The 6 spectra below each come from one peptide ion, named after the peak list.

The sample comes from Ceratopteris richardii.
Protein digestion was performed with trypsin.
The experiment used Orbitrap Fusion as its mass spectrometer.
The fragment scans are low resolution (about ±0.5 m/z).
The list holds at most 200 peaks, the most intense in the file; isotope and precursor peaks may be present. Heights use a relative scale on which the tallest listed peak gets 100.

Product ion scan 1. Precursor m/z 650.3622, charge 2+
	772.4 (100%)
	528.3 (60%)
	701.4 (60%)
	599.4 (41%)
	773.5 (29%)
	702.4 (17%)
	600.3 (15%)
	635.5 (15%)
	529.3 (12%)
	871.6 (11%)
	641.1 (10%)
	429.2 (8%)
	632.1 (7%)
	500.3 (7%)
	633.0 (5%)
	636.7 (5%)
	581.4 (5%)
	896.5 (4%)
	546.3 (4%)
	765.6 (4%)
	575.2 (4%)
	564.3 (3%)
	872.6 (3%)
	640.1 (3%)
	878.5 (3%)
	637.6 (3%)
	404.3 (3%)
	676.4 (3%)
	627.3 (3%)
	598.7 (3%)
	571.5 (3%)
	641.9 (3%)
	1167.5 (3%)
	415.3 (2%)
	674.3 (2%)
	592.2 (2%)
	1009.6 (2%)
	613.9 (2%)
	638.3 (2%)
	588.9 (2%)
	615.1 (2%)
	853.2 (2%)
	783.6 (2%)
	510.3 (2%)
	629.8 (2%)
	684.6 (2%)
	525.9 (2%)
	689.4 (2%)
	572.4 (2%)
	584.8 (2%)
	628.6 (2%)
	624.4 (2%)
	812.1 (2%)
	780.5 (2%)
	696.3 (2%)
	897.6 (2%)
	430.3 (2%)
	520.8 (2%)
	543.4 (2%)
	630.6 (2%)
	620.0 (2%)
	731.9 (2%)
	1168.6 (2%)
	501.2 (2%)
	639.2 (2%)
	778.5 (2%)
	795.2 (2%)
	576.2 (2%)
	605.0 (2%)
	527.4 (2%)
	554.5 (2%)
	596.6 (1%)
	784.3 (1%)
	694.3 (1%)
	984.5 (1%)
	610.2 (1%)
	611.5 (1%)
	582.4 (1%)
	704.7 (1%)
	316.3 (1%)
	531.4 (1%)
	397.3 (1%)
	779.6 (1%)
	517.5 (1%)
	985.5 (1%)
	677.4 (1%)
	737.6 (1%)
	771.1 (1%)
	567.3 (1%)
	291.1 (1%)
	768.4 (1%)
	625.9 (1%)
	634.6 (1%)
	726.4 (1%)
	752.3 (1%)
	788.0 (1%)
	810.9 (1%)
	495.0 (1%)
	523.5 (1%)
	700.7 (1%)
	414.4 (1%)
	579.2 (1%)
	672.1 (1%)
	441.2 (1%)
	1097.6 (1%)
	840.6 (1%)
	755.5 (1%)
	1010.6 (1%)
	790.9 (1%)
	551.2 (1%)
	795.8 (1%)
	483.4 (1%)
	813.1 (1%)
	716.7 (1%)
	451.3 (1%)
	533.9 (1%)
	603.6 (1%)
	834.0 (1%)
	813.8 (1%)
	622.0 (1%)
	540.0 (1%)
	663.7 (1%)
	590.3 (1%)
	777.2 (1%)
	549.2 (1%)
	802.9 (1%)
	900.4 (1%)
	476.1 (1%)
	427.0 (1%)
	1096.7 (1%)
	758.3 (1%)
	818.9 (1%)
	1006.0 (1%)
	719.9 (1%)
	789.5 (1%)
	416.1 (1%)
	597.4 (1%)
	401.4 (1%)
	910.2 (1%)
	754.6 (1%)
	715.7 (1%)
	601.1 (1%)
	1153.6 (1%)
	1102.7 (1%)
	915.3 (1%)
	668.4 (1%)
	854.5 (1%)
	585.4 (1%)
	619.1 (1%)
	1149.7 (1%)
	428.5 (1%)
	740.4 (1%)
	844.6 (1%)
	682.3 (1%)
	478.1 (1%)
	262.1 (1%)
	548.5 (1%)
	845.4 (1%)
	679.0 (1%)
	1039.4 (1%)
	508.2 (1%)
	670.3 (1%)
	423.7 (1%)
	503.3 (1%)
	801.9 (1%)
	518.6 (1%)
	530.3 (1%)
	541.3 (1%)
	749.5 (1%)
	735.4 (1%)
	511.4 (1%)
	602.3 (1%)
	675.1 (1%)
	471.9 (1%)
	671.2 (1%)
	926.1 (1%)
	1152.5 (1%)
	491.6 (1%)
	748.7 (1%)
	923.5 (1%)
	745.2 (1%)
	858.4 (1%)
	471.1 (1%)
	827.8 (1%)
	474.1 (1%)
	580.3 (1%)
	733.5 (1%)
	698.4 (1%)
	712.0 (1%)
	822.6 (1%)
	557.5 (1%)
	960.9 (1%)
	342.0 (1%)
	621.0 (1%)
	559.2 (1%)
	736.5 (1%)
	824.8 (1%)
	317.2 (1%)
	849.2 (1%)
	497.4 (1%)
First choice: SDIIVAPSILSAN, near certain, 99%
Peptide ends: one end was not made by the enzyme
Order not fixed by the main ion series: S1-I4, P7-S8, S11-A12
Ion assignments:
404.3 y4
701.4 y7 +PSI
772.4 y8 +A
871.6 y9 +V
429.2 b4
528.3 b5 +V
599.4 b6 +A
783.6 b8 +PS
896.5 b9 +I
1009.6 b10 +L
1167.5 b12 +SA
510.3 b5-18
581.4 b6-18
878.5 b9-18
641.1 prec-18^2+
430.3 b4 isotope
511.4 b5-18 isotope
529.3 b5 isotope
582.4 b6-18 isotope
600.3 b6 isotope
702.4 y7 isotope
773.5 y8 isotope
872.6 y9 isotope
897.6 b9 isotope
1010.6 b10 isotope
1168.6 b12 isotope

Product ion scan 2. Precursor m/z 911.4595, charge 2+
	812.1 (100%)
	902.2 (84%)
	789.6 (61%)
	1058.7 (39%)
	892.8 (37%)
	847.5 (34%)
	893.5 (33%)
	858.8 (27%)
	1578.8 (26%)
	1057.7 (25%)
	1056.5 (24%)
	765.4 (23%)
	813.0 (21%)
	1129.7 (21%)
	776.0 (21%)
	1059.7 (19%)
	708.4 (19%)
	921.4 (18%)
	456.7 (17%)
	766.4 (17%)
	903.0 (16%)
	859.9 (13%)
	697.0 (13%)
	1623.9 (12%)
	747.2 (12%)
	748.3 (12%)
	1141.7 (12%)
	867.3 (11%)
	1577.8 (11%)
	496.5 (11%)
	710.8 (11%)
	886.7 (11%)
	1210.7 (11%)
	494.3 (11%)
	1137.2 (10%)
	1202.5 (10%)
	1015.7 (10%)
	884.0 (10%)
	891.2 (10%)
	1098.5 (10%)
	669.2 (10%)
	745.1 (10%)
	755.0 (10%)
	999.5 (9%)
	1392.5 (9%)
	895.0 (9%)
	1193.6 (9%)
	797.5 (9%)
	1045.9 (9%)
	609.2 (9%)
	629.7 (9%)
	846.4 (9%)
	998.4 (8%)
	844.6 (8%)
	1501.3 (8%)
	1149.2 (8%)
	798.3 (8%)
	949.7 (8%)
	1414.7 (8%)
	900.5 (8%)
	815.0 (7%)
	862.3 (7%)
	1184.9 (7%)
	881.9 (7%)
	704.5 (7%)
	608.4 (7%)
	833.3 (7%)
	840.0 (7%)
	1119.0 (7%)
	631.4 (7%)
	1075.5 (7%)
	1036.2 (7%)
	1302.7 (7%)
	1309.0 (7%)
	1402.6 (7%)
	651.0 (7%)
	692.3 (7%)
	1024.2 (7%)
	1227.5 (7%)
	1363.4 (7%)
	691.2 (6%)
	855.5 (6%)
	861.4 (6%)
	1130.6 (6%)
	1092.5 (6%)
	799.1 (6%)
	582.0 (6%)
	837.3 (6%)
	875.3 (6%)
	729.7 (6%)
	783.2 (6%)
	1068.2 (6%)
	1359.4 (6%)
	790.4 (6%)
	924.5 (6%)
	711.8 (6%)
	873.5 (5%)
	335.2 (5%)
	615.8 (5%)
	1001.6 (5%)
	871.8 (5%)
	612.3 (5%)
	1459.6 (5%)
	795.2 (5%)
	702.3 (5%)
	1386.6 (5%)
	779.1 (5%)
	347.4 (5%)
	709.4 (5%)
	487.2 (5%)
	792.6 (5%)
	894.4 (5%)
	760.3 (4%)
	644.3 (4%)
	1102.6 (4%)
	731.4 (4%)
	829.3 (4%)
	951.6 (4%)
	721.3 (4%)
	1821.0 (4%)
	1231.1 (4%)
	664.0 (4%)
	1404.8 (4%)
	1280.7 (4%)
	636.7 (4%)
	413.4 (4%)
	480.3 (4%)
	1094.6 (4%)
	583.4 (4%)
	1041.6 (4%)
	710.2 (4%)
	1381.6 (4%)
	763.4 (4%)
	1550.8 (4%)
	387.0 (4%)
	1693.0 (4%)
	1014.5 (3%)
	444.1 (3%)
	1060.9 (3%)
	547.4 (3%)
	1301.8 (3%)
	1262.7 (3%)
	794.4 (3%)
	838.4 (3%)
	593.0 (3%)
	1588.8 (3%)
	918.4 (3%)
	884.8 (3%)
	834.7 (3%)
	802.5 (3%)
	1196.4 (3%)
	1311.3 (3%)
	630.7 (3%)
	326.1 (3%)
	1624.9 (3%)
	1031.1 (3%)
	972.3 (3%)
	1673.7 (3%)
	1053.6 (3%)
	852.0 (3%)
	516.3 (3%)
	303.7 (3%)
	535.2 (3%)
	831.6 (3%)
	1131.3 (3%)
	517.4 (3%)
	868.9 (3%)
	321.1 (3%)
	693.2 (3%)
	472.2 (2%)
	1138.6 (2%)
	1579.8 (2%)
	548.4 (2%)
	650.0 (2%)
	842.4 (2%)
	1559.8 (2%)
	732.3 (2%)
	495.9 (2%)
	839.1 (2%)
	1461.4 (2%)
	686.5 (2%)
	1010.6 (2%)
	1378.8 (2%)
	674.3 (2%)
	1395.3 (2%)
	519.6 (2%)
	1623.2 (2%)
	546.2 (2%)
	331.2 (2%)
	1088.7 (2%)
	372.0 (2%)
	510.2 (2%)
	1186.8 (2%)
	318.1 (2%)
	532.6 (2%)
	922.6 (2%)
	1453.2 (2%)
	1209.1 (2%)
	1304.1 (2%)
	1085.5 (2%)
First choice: VVYGTGDAHRPGGFYPK isolated at M+1, near certain, 99%
Order not fixed by the main ion series: T5-D7, P11-G12, G13-F14, P16-K17
Ion assignments:
765.4 y7
921.4 y8 +R
1058.7 y9 +H
1129.7 y10 +A
1402.6 y13 +TGD
1459.6 y14 +G
812.1 y15^2+ +Y
692.3 b7
763.4 b8 +A
900.5 b9 +H
1056.5 b10 +R
1210.7 b12 +PG
1414.7 b14 +GF
1577.8 b15 +Y
789.6 b15^2+
747.2 y7-18
674.3 b7-18
1193.6 b12-17
1559.8 b15-18
902.2 prec-18^2+
693.2 b7 isotope
1059.7 y9 isotope
1130.6 y10 isotope

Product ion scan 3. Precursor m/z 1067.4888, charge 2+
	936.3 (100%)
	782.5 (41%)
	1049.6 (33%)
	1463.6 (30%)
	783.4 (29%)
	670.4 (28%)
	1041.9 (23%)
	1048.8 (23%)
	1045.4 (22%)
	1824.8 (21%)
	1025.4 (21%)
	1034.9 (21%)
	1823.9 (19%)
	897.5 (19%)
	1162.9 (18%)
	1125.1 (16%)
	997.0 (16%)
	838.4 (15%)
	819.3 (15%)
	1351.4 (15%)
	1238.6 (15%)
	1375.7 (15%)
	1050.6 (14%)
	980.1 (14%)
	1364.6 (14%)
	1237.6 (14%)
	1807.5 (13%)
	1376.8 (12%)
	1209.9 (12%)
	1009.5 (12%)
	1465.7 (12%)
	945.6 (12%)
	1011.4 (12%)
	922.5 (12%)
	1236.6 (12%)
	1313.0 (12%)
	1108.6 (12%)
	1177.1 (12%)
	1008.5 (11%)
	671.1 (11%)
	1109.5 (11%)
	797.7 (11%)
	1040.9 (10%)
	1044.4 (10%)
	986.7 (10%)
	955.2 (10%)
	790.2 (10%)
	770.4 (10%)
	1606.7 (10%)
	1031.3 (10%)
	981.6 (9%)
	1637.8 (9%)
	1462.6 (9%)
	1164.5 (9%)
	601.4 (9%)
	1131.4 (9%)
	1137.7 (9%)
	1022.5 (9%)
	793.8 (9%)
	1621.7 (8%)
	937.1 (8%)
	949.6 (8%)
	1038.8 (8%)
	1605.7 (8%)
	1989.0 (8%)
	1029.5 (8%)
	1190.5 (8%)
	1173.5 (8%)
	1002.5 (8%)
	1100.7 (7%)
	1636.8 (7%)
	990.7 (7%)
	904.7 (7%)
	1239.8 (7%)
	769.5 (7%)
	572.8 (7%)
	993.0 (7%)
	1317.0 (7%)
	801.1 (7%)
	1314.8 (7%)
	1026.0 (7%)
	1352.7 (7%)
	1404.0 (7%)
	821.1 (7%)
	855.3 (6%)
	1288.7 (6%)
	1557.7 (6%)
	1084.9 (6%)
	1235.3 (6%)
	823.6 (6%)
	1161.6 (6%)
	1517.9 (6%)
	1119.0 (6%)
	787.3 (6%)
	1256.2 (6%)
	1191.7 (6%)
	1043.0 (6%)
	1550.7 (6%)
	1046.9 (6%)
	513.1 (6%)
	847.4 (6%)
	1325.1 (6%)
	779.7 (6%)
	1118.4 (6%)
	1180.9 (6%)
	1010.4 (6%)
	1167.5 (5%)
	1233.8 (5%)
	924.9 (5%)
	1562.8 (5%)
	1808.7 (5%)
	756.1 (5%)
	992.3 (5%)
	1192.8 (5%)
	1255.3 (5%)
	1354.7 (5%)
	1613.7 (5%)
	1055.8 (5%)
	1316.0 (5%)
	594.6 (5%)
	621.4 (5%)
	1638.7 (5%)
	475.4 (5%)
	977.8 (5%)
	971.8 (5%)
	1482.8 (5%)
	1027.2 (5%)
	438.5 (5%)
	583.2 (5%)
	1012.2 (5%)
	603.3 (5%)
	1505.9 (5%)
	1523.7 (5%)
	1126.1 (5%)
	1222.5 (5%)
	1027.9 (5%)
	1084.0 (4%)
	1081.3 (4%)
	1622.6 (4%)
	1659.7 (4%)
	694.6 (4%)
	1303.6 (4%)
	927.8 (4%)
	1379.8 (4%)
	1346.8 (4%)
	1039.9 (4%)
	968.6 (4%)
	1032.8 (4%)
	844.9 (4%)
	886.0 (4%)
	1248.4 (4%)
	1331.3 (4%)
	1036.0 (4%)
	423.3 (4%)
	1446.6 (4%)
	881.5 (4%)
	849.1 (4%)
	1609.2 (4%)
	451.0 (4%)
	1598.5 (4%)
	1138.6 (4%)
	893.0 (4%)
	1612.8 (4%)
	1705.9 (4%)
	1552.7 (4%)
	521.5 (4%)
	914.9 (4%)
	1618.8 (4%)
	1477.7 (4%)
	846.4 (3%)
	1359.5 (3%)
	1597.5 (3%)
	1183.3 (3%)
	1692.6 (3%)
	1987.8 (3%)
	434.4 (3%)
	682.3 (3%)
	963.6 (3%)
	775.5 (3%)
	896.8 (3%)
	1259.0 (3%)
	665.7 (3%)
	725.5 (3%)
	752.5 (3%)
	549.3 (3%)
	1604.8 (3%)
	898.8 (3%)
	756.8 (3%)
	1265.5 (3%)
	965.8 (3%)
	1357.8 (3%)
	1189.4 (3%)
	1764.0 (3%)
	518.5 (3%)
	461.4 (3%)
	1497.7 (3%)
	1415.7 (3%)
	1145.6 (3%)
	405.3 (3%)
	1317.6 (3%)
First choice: FDYAGGFHNVQQVSASDYK isolated at M+1, near certain, 99%
Order not fixed by the main ion series: F1-D2, Y3-A4, G5-F7, S16-D17, Y18-K19
Ion assignments:
670.4 y6
769.5 y7 +V
897.5 y8 +Q
1025.4 y9 +Q
1238.6 y11 +NV
1375.7 y12 +H
1636.8 y15 +GGF
936.3 y17^2+ +YA
1009.5 b9
1108.6 b10 +V
1236.6 b11 +Q
1364.6 b12 +Q
1463.6 b13 +V
1550.7 b14 +S
1621.7 b15 +A
1823.9 b17 +SD
1008.5 y9-17
1618.8 y15-18
1604.8 b15-17
1010.4 b9 isotope
1376.8 y12 isotope
1622.6 b15 isotope
1637.8 y15 isotope
1824.8 b17 isotope

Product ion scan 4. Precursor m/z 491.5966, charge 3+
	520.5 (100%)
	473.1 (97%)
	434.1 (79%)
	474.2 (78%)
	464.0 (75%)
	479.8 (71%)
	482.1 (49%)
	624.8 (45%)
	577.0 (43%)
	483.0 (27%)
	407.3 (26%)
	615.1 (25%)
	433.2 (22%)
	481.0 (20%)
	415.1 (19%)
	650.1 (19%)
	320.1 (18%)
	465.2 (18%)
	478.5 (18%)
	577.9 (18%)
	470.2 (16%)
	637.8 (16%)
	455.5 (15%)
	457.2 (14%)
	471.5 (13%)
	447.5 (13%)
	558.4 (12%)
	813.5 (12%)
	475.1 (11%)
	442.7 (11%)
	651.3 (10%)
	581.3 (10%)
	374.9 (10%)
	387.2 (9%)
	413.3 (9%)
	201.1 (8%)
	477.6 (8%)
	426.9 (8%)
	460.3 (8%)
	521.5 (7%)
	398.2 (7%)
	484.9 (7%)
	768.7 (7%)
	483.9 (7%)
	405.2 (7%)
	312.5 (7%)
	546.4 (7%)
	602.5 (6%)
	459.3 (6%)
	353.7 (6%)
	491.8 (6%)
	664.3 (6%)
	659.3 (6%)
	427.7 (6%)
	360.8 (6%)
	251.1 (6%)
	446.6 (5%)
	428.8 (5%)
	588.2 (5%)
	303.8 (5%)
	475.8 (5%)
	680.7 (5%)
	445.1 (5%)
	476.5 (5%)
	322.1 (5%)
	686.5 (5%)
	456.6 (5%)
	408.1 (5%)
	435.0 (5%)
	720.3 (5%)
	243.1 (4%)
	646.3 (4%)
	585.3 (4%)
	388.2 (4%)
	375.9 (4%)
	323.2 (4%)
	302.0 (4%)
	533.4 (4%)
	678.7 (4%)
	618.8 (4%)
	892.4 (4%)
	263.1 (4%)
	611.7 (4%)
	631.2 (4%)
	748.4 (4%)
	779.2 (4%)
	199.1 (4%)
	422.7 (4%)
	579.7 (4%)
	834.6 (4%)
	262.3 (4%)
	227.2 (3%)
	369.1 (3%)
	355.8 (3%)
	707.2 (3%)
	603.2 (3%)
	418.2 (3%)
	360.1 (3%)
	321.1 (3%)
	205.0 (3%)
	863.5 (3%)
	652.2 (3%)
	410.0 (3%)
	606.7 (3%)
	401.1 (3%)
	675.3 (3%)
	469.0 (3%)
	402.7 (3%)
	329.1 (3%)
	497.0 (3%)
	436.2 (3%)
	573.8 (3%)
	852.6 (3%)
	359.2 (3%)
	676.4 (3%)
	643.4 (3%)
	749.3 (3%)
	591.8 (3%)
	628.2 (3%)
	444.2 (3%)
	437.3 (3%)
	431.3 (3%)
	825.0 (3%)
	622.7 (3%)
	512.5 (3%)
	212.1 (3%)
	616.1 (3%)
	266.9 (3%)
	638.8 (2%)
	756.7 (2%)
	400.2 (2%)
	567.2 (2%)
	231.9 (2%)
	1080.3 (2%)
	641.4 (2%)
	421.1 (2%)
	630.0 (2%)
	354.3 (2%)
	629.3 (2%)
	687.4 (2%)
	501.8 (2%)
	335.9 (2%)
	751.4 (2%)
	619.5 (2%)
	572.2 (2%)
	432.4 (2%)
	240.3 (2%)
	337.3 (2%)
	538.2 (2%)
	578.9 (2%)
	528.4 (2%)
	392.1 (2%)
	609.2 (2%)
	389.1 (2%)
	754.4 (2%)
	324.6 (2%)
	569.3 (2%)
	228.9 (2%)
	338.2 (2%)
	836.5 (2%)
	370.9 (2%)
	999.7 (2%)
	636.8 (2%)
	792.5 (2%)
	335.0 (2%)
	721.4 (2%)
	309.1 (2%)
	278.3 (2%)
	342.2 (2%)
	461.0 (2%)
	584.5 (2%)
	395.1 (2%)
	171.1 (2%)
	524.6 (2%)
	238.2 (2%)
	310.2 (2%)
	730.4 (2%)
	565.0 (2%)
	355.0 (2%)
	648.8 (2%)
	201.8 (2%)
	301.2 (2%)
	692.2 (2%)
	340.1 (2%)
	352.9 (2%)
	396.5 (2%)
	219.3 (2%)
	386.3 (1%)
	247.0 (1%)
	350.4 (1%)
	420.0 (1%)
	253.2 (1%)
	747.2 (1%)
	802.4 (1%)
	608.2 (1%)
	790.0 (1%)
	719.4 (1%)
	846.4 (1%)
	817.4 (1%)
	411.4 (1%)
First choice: GDM[+15.9949]IILPAGIYHR isolated at M+1, near certain, 99%
Order not fixed by the main ion series: G1-M3, P7-G9, I10-R13
Ion assignments:
588.2 y4
813.5 y7 +PAG
407.3 y7^2+
464.0 y8^2+ +L
520.5 y9^2+ +I
577.0 y10^2+ +I
320.1 b3 +GDM[+15.9949]
433.2 b4 +I
659.3 b6 +IL
442.7 b9^2+ +PAG
457.2 y3-18
415.1 b4-18
434.1 y11^3+ or b9-18^2+

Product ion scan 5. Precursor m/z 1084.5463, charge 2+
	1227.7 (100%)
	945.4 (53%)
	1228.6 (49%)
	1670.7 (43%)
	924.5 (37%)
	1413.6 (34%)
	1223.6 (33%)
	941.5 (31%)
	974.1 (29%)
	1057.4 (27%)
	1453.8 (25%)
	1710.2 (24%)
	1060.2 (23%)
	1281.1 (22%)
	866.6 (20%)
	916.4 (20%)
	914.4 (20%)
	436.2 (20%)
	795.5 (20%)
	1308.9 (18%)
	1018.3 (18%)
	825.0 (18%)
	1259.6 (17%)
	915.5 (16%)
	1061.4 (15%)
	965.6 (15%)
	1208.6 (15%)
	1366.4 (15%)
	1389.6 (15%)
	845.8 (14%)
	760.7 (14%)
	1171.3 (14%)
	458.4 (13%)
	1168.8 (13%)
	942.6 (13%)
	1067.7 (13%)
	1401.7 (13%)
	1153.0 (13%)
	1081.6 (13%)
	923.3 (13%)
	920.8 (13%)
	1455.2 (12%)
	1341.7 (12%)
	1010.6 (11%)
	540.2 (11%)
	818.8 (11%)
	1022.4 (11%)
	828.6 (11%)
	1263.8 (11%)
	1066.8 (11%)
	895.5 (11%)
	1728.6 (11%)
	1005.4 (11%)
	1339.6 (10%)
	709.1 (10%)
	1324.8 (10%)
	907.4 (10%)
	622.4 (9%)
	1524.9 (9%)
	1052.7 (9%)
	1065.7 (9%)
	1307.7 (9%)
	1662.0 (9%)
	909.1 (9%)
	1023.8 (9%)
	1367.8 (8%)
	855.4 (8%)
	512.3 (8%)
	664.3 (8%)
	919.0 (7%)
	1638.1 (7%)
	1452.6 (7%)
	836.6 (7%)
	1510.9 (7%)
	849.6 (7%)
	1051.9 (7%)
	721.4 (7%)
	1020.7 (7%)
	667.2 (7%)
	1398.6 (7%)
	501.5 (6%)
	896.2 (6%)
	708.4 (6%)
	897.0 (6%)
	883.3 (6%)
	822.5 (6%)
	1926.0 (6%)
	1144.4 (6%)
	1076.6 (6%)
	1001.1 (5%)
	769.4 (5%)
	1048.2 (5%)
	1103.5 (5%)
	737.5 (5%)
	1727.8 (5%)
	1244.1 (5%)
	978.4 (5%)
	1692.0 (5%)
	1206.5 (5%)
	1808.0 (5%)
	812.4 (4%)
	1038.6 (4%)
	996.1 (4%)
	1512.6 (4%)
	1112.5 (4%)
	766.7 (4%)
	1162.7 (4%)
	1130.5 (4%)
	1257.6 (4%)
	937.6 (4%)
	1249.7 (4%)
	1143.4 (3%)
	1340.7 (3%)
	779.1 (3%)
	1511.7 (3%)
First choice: GGQVVSEGNLPGQTKPSAVVED, near certain, 99%
Peptide ends: one end was not made by the enzyme
Order not fixed by the main ion series: G1-Q3, S6-N9, G12-Q13, P16-D22
Ion assignments:
945.4 y9
1130.5 y11 +GQ
1227.7 y12 +P
1727.8 y17
1926.0 y19 +VV
828.6 b9
941.5 b10 +L
1038.6 b11 +P
1223.6 b13 +GQ
1324.8 b14 +T
1452.6 b15 +K
1112.5 y11-18
923.3 b10-18
924.5 b10-17
1020.7 b11-18
1206.5 b13-17
1307.7 b14-17
942.6 b10 isotope
1228.6 y12 isotope

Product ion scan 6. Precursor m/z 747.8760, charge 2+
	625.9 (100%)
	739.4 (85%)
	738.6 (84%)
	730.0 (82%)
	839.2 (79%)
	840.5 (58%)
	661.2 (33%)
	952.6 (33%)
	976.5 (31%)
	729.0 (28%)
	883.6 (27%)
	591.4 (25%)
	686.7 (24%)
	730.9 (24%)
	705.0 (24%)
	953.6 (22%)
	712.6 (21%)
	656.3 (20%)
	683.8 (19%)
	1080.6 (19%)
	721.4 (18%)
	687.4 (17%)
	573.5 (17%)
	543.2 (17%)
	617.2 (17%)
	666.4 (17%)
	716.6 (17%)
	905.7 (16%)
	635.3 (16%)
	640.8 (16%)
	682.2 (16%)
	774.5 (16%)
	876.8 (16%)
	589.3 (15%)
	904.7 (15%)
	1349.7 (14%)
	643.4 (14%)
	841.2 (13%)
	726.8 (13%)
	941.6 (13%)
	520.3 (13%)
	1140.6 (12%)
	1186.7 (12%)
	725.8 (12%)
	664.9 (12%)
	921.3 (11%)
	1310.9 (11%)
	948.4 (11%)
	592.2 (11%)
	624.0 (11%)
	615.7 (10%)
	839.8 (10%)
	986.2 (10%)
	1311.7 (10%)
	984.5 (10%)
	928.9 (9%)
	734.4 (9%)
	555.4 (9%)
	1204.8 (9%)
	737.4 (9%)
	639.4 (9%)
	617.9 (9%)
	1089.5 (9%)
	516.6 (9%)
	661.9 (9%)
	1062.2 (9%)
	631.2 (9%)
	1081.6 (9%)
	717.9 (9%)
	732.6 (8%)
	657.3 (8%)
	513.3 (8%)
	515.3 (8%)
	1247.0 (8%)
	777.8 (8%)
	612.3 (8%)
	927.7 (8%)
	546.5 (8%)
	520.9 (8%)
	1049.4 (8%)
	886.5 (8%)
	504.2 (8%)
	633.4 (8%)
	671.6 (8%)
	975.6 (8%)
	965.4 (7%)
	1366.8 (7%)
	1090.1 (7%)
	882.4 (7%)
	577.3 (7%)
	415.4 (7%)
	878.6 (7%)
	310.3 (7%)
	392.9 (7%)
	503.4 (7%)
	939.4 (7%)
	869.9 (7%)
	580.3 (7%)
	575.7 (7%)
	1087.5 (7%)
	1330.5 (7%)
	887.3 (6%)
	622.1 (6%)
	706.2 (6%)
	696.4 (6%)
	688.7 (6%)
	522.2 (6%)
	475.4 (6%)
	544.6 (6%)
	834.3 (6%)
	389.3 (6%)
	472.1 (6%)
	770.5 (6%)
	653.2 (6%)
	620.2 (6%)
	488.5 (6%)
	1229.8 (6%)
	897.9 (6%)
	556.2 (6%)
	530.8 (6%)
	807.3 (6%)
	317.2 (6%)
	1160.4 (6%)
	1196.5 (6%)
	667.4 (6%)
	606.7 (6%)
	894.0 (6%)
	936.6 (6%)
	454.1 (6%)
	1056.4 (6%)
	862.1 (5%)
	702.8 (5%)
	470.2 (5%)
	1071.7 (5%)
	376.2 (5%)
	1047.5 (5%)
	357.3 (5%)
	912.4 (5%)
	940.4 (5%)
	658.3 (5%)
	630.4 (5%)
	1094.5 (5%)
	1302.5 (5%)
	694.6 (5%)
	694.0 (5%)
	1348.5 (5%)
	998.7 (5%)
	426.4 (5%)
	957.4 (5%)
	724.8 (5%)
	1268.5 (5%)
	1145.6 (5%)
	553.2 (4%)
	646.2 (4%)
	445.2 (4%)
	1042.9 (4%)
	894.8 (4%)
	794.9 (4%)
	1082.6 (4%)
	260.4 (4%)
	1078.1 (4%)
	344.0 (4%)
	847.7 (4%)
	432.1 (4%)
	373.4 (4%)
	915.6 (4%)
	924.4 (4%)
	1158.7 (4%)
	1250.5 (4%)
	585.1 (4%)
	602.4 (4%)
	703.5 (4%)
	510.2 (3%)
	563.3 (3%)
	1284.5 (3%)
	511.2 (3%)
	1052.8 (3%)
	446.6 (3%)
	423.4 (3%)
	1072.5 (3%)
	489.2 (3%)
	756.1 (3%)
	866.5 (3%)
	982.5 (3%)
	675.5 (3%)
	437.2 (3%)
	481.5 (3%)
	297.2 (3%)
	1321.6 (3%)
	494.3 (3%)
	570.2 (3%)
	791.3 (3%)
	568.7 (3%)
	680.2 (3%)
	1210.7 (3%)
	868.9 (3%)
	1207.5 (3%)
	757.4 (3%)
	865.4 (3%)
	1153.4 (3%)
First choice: LADDQITFANSATK, near certain, 99%
Peptide ends: one end was not made by the enzyme
Order not fixed by the main ion series: L1-D4, S11-K14
Ion assignments:
520.3 y5
591.4 y6 +A
738.6 y7 +F
839.2 y8 +T
952.6 y9 +I
1080.6 y10 +Q
543.2 b5
656.3 b6 +I
757.4 b7 +T
975.6 b9 +FA
1089.5 b10 +N
721.4 y7-17
639.4 b6-17
886.5 b8-18
515.3 a5
592.2 y6 isotope
657.3 b6 isotope
953.6 y9 isotope
1081.6 y10 isotope